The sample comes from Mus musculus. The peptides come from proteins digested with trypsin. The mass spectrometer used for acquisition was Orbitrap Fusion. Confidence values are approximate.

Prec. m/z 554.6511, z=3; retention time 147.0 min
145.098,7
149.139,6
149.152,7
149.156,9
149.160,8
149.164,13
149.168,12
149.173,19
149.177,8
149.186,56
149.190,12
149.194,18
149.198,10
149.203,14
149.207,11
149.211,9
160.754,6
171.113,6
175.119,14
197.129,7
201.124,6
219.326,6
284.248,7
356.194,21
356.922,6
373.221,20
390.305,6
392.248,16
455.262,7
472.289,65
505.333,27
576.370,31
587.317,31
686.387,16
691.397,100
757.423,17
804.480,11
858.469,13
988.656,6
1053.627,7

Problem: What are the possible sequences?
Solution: [TMTpro]-SLADLTAVDVPTR
ID confidence: almost certain
Competing matches: none

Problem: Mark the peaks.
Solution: 691.397 b4+, 472.289 y4+, 576.370 b3+, 587.317 y5+, 505.333 b2+, 356.194 y3-NH3+, 373.221 y3+, 757.423 y7+, 686.387 y6+, 392.248 b1+, 175.119 y1+, 858.469 y8+, 804.480 b5+, 455.262 y4-NH3+, 197.129 int VP, 171.113 int AV